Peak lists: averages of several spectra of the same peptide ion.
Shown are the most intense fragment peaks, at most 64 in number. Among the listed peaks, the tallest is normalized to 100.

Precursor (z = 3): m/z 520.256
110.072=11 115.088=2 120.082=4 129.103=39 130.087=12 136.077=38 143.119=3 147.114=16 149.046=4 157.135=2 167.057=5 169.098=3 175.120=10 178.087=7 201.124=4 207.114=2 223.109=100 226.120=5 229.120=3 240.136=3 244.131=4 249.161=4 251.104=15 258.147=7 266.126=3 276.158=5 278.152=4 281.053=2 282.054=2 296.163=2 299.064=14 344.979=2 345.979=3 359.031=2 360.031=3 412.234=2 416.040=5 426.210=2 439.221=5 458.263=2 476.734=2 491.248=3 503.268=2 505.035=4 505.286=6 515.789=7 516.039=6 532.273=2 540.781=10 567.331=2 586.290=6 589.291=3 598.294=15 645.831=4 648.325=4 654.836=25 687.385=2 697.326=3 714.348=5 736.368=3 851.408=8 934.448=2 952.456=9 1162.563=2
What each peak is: {"y1 +K": 147.114, "y2 +E": 276.158, "y3 +Y": 439.221, "y4 +F": 586.290, "y5 +Q": 714.348, "y6 +H": 851.408, "y6(2+)": 426.210, "y7 +T": 952.456, "y7(2+)": 476.734, "y8(2+) +K": 540.781, "y9(2+) +D": 598.294, "y10(2+) +L": 654.836, "y11(2+) +Y": 736.368, "y11(3+)": 491.248, "b2 +SY": 251.104, "y1-H2O": 129.103, "y1-NH3": 130.087, "y2-H2O": 258.147, "y5-NH3": 697.326, "y7-H2O": 934.448, "y10-H2O(2+)": 645.831, "a2": 223.109, "internal LD-CO": 201.124, "internal LD": 229.120, "internal DK": 244.131, "internal HQ": 266.126, "internal LDKT": 458.263, "Imm-H": 110.072, "Imm-F": 120.082, "Imm-Y": 136.077}
Shortlist:
1. SYLDKTHQFYEK, very strong
PTMs: none
Monoisotopic mass: 1557.7464 Da
Bonds covered: 11 of 11
Protein match: Protein DedA (dedA, P0ABP6)
Protein positions: 112-123
Organism: Escherichia coli

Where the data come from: The sample derives from Escherichia coli. MS2 fragmentation method: HCD.